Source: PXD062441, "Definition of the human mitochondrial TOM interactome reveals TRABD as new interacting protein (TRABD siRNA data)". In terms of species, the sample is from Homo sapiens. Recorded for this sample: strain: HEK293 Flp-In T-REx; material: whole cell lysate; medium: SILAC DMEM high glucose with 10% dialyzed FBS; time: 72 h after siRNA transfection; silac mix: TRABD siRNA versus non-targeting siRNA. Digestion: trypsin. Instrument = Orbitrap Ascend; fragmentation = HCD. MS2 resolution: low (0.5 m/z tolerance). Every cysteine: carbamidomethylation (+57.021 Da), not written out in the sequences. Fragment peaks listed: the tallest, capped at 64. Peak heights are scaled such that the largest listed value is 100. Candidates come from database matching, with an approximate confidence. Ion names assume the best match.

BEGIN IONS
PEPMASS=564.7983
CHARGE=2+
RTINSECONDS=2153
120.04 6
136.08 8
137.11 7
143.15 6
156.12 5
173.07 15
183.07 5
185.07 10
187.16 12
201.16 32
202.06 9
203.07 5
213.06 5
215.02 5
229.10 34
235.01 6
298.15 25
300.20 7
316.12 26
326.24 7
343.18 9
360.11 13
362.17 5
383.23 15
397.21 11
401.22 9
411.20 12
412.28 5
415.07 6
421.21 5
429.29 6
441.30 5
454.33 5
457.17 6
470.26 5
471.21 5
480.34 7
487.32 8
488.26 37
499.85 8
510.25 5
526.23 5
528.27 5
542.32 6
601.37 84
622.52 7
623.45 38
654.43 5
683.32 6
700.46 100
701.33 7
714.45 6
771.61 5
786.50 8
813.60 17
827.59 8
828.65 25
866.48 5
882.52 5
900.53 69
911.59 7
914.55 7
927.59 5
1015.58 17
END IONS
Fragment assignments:
185.07 → y1 +R(+10)
298.15 → y2 +I
397.21 → y3 +V
526.23 → y4 +E
623.45 → y5 +P
786.50 → y6 +Y
900.53 → y7 +N
229.10 → b2 +VE
343.18 → b3 +N
882.52 → y7-18
326.24 → b3-17
488.26 → b4-18
714.45 → b6-18
927.59 → b8-17
201.16 → a2
136.08 → Imm-Y
Putative peptide: VENYPEVIR(+10) (secure, 99%)
Modifications: a heavy SILAC label on R9
Intensity explained: 36%
Source protein: Exportin-7 (XPO7, Q9UIA9)
Taxon: Homo sapiens